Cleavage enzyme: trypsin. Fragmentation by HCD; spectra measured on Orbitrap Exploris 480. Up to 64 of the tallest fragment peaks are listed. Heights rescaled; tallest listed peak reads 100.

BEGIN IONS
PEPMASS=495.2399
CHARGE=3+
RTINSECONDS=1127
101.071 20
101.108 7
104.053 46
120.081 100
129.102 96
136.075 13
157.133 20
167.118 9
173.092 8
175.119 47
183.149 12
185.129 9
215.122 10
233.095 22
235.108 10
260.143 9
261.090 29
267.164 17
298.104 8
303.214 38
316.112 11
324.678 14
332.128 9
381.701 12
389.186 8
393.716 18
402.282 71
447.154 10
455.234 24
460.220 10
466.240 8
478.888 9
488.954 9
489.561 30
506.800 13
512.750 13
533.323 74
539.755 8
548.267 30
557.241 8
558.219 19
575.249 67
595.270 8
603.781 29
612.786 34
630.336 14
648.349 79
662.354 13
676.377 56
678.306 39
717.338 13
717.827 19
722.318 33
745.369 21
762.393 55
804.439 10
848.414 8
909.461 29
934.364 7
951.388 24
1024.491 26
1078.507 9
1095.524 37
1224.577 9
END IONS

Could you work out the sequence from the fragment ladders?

A precursor at m/z 495.2399 with charge 3+ means a neutral mass of 1482.698 Da.

y series, reading in from the C-terminus, initial value water plus a proton (19.018):
y1 175.119: +156.101 = R
y2 303.214: +128.095 = K
y3 402.282: +99.068 = V
y4 533.323: +131.041 = M
y5 648.349: +115.026 = D
y6 762.393: +114.044 = N
y7 909.461: +147.068 = F
y8 1024.491: +115.030 = D
y9 1095.524: +71.033 = A
y10 1224.577: +129.053 = E
Step from the last y ion to MH+: 259.13 = possibly C + R, or K + M (order not shown)

Take a proton (1.007) as the start and read the b series from the N-terminus:
b2 260.143: +259.136 = possibly K + M (order not shown)
b3 389.186: +129.043 = E
b4 460.220: +71.034 = A
b5 575.249: +115.029 = D
b6 722.318: +147.069 = F
b8 951.388: +229.070 = possibly D + N (order not shown)

These steps get as far as <259.136>EADFNDMVKR, leaving the gaps open.

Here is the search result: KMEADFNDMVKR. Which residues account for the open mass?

The gap of 259.136 is KM, calculated 259.135.
Its calculated mass is 1482.696 Da, and the precursor gives 1482.698.

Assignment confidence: 0.99
Annotated peaks:
| m/z | ion |
|---|---|
| 101.108 | a1 |
| 104.053 | imm M |
| 120.081 | imm F |
| 175.119 | y1 |
| 233.095 | int(ME-28) |
| 260.143 | b2 |
| 261.090 | int(ME) |
| 267.164 | y4(2+) |
| 298.104 | int(EAD-18) |
| 303.214 | y2 |
| 316.112 | int(EAD) |
| 324.678 | y5(2+) |
| 332.128 | int(MEA) |
| 381.701 | y6(2+) |
| 389.186 | b3 |
| 402.282 | y3 |
| 447.154 | int(MEAD) |
| 455.234 | y7(2+) |
| 460.220 | b4 |
| 489.561 | prec-17(3+) |
| 512.750 | y8(2+) |
| 533.323 | y4 |
| 539.755 | y9-17(2+) |
| 548.267 | y9(2+) |
| 557.241 | b5-18 |
| 558.219 | b5-17 |
| 575.249 | b5 |
| 603.781 | y10-18(2+) |
| 612.786 | y10(2+) |
| 630.336 | y5-18 |
| 648.349 | y5 |
| 678.306 | y11(2+) |
| 722.318 | b6 |
| 745.369 | y6-17 |
| 762.393 | y6 |
| 909.461 | y7 |
| 934.364 | b8-17 |
| 951.388 | b8 |
| 1024.491 | y8 |
| 1078.507 | y9-17 |
| 1095.524 | y9 |
| 1224.577 | y10 |